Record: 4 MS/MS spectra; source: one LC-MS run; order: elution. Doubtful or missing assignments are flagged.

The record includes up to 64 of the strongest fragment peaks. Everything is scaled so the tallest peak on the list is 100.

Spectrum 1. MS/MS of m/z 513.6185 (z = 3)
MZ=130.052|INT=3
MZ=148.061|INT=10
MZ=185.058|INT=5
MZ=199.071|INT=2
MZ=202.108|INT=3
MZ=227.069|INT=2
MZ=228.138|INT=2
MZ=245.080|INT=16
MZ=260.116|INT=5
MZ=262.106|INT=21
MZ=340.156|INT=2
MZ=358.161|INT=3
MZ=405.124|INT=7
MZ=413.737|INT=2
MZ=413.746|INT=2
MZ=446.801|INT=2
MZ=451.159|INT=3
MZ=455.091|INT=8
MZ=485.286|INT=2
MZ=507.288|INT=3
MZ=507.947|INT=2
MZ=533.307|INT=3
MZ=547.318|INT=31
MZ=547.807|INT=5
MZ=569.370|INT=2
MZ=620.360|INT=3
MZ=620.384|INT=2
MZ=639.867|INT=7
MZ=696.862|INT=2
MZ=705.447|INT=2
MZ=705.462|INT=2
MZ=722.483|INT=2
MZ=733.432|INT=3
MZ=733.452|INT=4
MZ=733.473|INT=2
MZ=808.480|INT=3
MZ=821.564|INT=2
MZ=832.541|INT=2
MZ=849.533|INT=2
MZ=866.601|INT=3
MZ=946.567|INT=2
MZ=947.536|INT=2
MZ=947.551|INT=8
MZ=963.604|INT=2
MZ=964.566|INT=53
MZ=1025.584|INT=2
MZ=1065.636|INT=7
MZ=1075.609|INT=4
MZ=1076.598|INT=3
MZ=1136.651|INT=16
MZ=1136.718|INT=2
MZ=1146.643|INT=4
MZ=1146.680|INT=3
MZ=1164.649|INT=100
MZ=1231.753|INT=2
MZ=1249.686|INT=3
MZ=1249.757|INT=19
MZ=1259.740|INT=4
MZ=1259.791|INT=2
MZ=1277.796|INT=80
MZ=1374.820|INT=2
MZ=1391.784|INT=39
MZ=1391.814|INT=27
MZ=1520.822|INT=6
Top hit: RPNRLIVDEAINE
ID confidence: secure, 99%
Next best: none found
Fragment annotation:
MZ=130.052|INT=3 [y1-H2O+]
MZ=148.061|INT=10 [y1+]
MZ=185.058|INT=5 [unassigned]
MZ=199.071|INT=2 [unassigned]
MZ=202.108|INT=3 [unassigned]
MZ=227.069|INT=2 [unassigned]
MZ=228.138|INT=2 [IN internal]
MZ=245.080|INT=16 [y2-NH3+]
MZ=260.116|INT=5 [unassigned]
MZ=262.106|INT=21 [y2+]
MZ=340.156|INT=2 [unassigned]
MZ=358.161|INT=3 [y3-NH3+]
MZ=405.124|INT=7 [unassigned]
MZ=413.737|INT=2 [unassigned]
MZ=413.746|INT=2 [unassigned]
MZ=446.801|INT=2 [unassigned]
MZ=451.159|INT=3 [unassigned]
MZ=455.091|INT=8 [unassigned]
MZ=485.286|INT=2 [unassigned]
MZ=507.288|INT=3 [b4-NH3+]
MZ=507.947|INT=2 [p-NH3+++]
MZ=533.307|INT=3 [unassigned]
MZ=547.318|INT=31 [b9++]
MZ=547.807|INT=5 [unassigned]
MZ=569.370|INT=2 [unassigned]
MZ=620.360|INT=3 [b5-NH3+]
MZ=620.384|INT=2 [unassigned]
MZ=639.867|INT=7 [unassigned]
MZ=696.862|INT=2 [unassigned]
MZ=705.447|INT=2 [unassigned]
MZ=705.462|INT=2 [unassigned]
MZ=722.483|INT=2 [unassigned]
MZ=733.432|INT=3 [unassigned]
MZ=733.452|INT=4 [b6-NH3+]
MZ=733.473|INT=2 [unassigned]
MZ=808.480|INT=3 [unassigned]
MZ=821.564|INT=2 [unassigned]
MZ=832.541|INT=2 [b7-NH3+]
MZ=849.533|INT=2 [b7+]
MZ=866.601|INT=3 [unassigned]
MZ=946.567|INT=2 [b8-H2O+]
MZ=947.536|INT=2 [b8-NH3+]
MZ=947.551|INT=8 [unassigned]
MZ=963.604|INT=2 [unassigned]
MZ=964.566|INT=53 [b8+]
MZ=1025.584|INT=2 [unassigned]
MZ=1065.636|INT=7 [unassigned]
MZ=1075.609|INT=4 [b9-H2O+]
MZ=1076.598|INT=3 [b9-NH3+]
MZ=1136.651|INT=16 [a10+]
MZ=1136.718|INT=2 [unassigned]
MZ=1146.643|INT=4 [b10-H2O+]
MZ=1146.680|INT=3 [unassigned]
MZ=1164.649|INT=100 [b10+]
MZ=1231.753|INT=2 [unassigned]
MZ=1249.686|INT=3 [unassigned]
MZ=1249.757|INT=19 [unassigned]
MZ=1259.740|INT=4 [b11-H2O+]
MZ=1259.791|INT=2 [unassigned]
MZ=1277.796|INT=80 [unassigned]
MZ=1374.820|INT=2 [unassigned]
MZ=1391.784|INT=39 [b12+]
MZ=1391.814|INT=27 [unassigned]
MZ=1520.822|INT=6 [unassigned]

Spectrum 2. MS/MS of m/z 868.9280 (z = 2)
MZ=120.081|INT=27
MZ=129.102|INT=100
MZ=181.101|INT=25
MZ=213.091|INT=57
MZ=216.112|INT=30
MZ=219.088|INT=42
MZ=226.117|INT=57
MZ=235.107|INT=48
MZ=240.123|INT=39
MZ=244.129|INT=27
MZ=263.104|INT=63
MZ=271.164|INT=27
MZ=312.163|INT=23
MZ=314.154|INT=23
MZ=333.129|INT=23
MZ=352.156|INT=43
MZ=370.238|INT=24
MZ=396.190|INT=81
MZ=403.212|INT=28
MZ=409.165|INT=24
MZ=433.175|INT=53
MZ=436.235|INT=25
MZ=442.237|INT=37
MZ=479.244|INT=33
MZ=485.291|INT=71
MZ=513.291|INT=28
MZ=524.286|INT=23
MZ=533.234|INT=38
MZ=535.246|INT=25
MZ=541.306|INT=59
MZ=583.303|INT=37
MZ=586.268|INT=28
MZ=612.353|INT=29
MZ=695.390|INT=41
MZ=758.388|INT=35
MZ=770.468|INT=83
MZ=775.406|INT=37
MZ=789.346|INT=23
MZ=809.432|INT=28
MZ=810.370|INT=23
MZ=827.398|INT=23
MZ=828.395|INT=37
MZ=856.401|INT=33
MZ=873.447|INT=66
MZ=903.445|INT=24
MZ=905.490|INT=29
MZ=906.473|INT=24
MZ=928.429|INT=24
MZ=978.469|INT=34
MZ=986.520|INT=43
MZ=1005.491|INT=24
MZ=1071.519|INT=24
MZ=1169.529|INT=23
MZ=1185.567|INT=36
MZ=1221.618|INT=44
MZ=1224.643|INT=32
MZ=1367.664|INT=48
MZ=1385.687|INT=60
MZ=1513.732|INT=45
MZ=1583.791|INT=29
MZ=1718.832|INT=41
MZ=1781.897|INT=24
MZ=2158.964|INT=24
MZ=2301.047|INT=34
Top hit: AKNQVAM(+15.99)NPTNTVFDA
ID confidence: secure, 99%
Next best: none found
Fragment annotation:
MZ=120.081|INT=27 [imm F]
MZ=129.102|INT=100 [unassigned]
MZ=181.101|INT=25 [unassigned]
MZ=213.091|INT=57 [unassigned]
MZ=216.112|INT=30 [unassigned]
MZ=219.088|INT=42 [unassigned]
MZ=226.117|INT=57 [unassigned]
MZ=235.107|INT=48 [unassigned]
MZ=240.123|INT=39 [unassigned]
MZ=244.129|INT=27 [unassigned]
MZ=263.104|INT=63 [unassigned]
MZ=271.164|INT=27 [unassigned]
MZ=312.163|INT=23 [unassigned]
MZ=314.154|INT=23 [unassigned]
MZ=333.129|INT=23 [AM(+15.99)N internal]
MZ=352.156|INT=43 [y3+]
MZ=370.238|INT=24 [unassigned]
MZ=396.190|INT=81 [unassigned]
MZ=403.212|INT=28 [unassigned]
MZ=409.165|INT=24 [unassigned]
MZ=433.175|INT=53 [unassigned]
MZ=436.235|INT=25 [unassigned]
MZ=442.237|INT=37 [b4+]
MZ=479.244|INT=33 [unassigned]
MZ=485.291|INT=71 [unassigned]
MZ=513.291|INT=28 [unassigned]
MZ=524.286|INT=23 [b5-NH3+]
MZ=533.234|INT=38 [unassigned]
MZ=535.246|INT=25 [unassigned]
MZ=541.306|INT=59 [b5+]
MZ=583.303|INT=37 [unassigned]
MZ=586.268|INT=28 [unassigned]
MZ=612.353|INT=29 [b6+]
MZ=695.390|INT=41 [b7-CH4SO+]
MZ=758.388|INT=35 [b14-NH3++]
MZ=770.468|INT=83 [unassigned]
MZ=775.406|INT=37 [unassigned]
MZ=789.346|INT=23 [unassigned]
MZ=809.432|INT=28 [b8-CH4SO+]
MZ=810.370|INT=23 [unassigned]
MZ=827.398|INT=23 [unassigned]
MZ=828.395|INT=37 [unassigned]
MZ=856.401|INT=33 [b8-NH3+]
MZ=873.447|INT=66 [b8+]
MZ=903.445|INT=24 [unassigned]
MZ=905.490|INT=29 [unassigned]
MZ=906.473|INT=24 [b9-CH4SO+]
MZ=928.429|INT=24 [unassigned]
MZ=978.469|INT=34 [y9+]
MZ=986.520|INT=43 [unassigned]
MZ=1005.491|INT=24 [unassigned]
MZ=1071.519|INT=24 [b10+]
MZ=1169.529|INT=23 [unassigned]
MZ=1185.567|INT=36 [b11+]
MZ=1221.618|INT=44 [unassigned]
MZ=1224.643|INT=32 [unassigned]
MZ=1367.664|INT=48 [b13-H2O+]
MZ=1385.687|INT=60 [b13+]
MZ=1513.732|INT=45 [unassigned]
MZ=1583.791|INT=29 [b15-CH4SO+]
MZ=1718.832|INT=41 [unassigned]
MZ=1781.897|INT=24 [unassigned]
MZ=2158.964|INT=24 [unassigned]
MZ=2301.047|INT=34 [unassigned]

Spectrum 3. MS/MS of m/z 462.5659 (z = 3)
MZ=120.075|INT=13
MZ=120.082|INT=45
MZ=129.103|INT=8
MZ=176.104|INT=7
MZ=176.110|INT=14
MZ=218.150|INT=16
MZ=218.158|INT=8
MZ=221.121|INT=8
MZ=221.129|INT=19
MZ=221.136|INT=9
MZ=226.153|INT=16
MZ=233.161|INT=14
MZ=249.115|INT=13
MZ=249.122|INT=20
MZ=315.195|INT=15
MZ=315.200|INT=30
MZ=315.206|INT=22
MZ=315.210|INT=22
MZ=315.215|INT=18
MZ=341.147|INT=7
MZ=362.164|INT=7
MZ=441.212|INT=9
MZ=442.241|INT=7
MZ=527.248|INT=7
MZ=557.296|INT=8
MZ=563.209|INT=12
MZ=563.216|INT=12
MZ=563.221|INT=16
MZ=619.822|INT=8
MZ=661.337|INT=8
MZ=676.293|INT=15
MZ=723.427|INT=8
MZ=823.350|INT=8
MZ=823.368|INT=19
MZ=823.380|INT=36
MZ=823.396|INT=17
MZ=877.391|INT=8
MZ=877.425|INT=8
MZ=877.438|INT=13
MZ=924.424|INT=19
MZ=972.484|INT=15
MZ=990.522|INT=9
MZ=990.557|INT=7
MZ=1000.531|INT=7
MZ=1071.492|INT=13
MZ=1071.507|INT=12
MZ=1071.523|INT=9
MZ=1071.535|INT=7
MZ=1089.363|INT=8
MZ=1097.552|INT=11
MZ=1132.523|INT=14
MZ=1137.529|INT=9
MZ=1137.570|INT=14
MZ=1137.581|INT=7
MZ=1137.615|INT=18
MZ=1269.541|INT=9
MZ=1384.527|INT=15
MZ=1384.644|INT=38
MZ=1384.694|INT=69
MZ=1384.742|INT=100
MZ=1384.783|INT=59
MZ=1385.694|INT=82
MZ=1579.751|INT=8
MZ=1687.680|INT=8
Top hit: FTFITDCKDPKA
ID confidence: probable, 90%
Next best: none found
Fragment annotation:
MZ=120.075|INT=13 [unassigned]
MZ=120.082|INT=45 [imm F]
MZ=129.103|INT=8 [unassigned]
MZ=176.104|INT=7 [unassigned]
MZ=176.110|INT=14 [unassigned]
MZ=218.150|INT=16 [y2+]
MZ=218.158|INT=8 [unassigned]
MZ=221.121|INT=8 [unassigned]
MZ=221.129|INT=19 [a2+]
MZ=221.136|INT=9 [unassigned]
MZ=226.153|INT=16 [unassigned]
MZ=233.161|INT=14 [unassigned]
MZ=249.115|INT=13 [unassigned]
MZ=249.122|INT=20 [b2+]
MZ=315.195|INT=15 [unassigned]
MZ=315.200|INT=30 [y3+]
MZ=315.206|INT=22 [unassigned]
MZ=315.210|INT=22 [unassigned]
MZ=315.215|INT=18 [unassigned]
MZ=341.147|INT=7 [unassigned]
MZ=362.164|INT=7 [unassigned]
MZ=441.212|INT=9 [unassigned]
MZ=442.241|INT=7 [unassigned]
MZ=527.248|INT=7 [b9-H2O++]
MZ=557.296|INT=8 [unassigned]
MZ=563.209|INT=12 [unassigned]
MZ=563.216|INT=12 [unassigned]
MZ=563.221|INT=16 [unassigned]
MZ=619.822|INT=8 [y11++]
MZ=661.337|INT=8 [y6+]
MZ=676.293|INT=15 [unassigned]
MZ=723.427|INT=8 [unassigned]
MZ=823.350|INT=8 [unassigned]
MZ=823.368|INT=19 [unassigned]
MZ=823.380|INT=36 [unassigned]
MZ=823.396|INT=17 [unassigned]
MZ=877.391|INT=8 [unassigned]
MZ=877.425|INT=8 [y8+]
MZ=877.438|INT=13 [unassigned]
MZ=924.424|INT=19 [unassigned]
MZ=972.484|INT=15 [y9-H2O+]
MZ=990.522|INT=9 [y9+]
MZ=990.557|INT=7 [unassigned]
MZ=1000.531|INT=7 [unassigned]
MZ=1071.492|INT=13 [b9+]
MZ=1071.507|INT=12 [unassigned]
MZ=1071.523|INT=9 [unassigned]
MZ=1071.535|INT=7 [unassigned]
MZ=1089.363|INT=8 [unassigned]
MZ=1097.552|INT=11 [unassigned]
MZ=1132.523|INT=14 [unassigned]
MZ=1137.529|INT=9 [unassigned]
MZ=1137.570|INT=14 [y10+]
MZ=1137.581|INT=7 [unassigned]
MZ=1137.615|INT=18 [unassigned]
MZ=1269.541|INT=9 [unassigned]
MZ=1384.527|INT=15 [unassigned]
MZ=1384.644|INT=38 [unassigned]
MZ=1384.694|INT=69 [unassigned]
MZ=1384.742|INT=100 [unassigned]
MZ=1384.783|INT=59 [unassigned]
MZ=1385.694|INT=82 [p+]
MZ=1579.751|INT=8 [unassigned]
MZ=1687.680|INT=8 [unassigned]

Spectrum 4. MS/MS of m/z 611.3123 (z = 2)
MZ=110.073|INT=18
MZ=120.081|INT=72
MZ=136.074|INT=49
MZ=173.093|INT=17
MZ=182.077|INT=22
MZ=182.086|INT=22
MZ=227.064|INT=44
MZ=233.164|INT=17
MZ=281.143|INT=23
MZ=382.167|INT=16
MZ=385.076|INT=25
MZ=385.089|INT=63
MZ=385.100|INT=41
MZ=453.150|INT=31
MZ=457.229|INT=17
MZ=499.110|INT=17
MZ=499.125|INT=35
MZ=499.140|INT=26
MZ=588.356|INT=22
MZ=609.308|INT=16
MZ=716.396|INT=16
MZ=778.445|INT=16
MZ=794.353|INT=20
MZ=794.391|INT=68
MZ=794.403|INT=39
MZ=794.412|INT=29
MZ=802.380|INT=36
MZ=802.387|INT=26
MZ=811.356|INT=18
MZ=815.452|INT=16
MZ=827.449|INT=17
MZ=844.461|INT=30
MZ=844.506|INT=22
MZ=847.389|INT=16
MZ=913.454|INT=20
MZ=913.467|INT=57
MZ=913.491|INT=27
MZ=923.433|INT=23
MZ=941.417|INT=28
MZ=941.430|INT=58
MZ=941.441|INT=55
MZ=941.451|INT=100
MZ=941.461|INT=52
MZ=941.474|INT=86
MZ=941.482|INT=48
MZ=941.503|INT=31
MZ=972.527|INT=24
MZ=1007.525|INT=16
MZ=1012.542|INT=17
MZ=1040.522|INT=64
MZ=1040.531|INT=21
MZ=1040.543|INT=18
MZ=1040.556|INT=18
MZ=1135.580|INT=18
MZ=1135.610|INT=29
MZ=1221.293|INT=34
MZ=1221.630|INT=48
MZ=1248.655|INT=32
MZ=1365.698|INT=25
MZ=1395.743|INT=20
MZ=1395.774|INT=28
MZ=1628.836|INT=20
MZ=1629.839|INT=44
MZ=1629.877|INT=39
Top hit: AEGIHTGQFVY
ID confidence: favoured, 65%
Next best: MFQLHIGNVY - outside chance, 5%
More than one sequence is compatible with the scan.
Fragment annotation for the leading candidate:
MZ=110.073|INT=18 [imm H]
MZ=120.081|INT=72 [imm F]
MZ=136.074|INT=49 [imm Y]
MZ=173.093|INT=17 [a2+]
MZ=182.077|INT=22 [y1+]
MZ=182.086|INT=22 [unassigned]
MZ=227.064|INT=44 [unassigned]
MZ=233.164|INT=17 [unassigned]
MZ=281.143|INT=23 [y2+]
MZ=382.167|INT=16 [unassigned]
MZ=385.076|INT=25 [unassigned]
MZ=385.089|INT=63 [unassigned]
MZ=385.100|INT=41 [unassigned]
MZ=453.150|INT=31 [unassigned]
MZ=457.229|INT=17 [unassigned]
MZ=499.110|INT=17 [unassigned]
MZ=499.125|INT=35 [unassigned]
MZ=499.140|INT=26 [unassigned]
MZ=588.356|INT=22 [unassigned]
MZ=609.308|INT=16 [b6+]
MZ=716.396|INT=16 [unassigned]
MZ=778.445|INT=16 [unassigned]
MZ=794.353|INT=20 [unassigned]
MZ=794.391|INT=68 [b8+]
MZ=794.403|INT=39 [unassigned]
MZ=794.412|INT=29 [unassigned]
MZ=802.380|INT=36 [unassigned]
MZ=802.387|INT=26 [unassigned]
MZ=811.356|INT=18 [unassigned]
MZ=815.452|INT=16 [unassigned]
MZ=827.449|INT=17 [unassigned]
MZ=844.461|INT=30 [unassigned]
MZ=844.506|INT=22 [unassigned]
MZ=847.389|INT=16 [unassigned]
MZ=913.454|INT=20 [a9+]
MZ=913.467|INT=57 [unassigned]
MZ=913.491|INT=27 [unassigned]
MZ=923.433|INT=23 [b9-H2O+]
MZ=941.417|INT=28 [unassigned]
MZ=941.430|INT=58 [unassigned]
MZ=941.441|INT=55 [unassigned]
MZ=941.451|INT=100 [b9+]
MZ=941.461|INT=52 [unassigned]
MZ=941.474|INT=86 [unassigned]
MZ=941.482|INT=48 [unassigned]
MZ=941.503|INT=31 [unassigned]
MZ=972.527|INT=24 [unassigned]
MZ=1007.525|INT=16 [unassigned]
MZ=1012.542|INT=17 [unassigned]
MZ=1040.522|INT=64 [b10+]
MZ=1040.531|INT=21 [unassigned]
MZ=1040.543|INT=18 [unassigned]
MZ=1040.556|INT=18 [unassigned]
MZ=1135.580|INT=18 [unassigned]
MZ=1135.610|INT=29 [unassigned]
MZ=1221.293|INT=34 [unassigned]
MZ=1221.630|INT=48 [unassigned]
MZ=1248.655|INT=32 [unassigned]
MZ=1365.698|INT=25 [unassigned]
MZ=1395.743|INT=20 [unassigned]
MZ=1395.774|INT=28 [unassigned]
MZ=1628.836|INT=20 [unassigned]
MZ=1629.839|INT=44 [unassigned]
MZ=1629.877|INT=39 [unassigned]
Looks chimeric with: TTAYFLYQQQGRLDK (3+, m/z 611.32): y5+ 588.356, y7+ 844.461, y8+ 972.527, y9+ 1135.580, y11+ 1395.743, y13+ 1629.839

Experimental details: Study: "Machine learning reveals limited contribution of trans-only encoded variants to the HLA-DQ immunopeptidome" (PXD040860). The sample was obtained from Homo sapiens. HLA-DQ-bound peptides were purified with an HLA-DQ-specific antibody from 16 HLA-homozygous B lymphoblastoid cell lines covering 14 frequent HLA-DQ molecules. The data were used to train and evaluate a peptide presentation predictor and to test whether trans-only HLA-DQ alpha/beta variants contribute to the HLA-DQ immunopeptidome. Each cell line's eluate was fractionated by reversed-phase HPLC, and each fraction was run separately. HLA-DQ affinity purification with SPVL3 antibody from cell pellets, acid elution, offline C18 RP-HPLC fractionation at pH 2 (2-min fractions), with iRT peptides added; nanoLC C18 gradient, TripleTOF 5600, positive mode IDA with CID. The sample: run type: fraction series; strain: IHW09063; material: HLA-homozygous B lymphoblastoid cells; medium: RPMI with 15% fetal bovine serum and sodium pyruvate; extract: HLA-DQ-bound peptides (SPVL3 antibody affinity eluate); fraction: RP-HPLC fraction 20. Proteolytic digestion was not part of the sample preparation. Acquisition was done on TripleTOF 5600.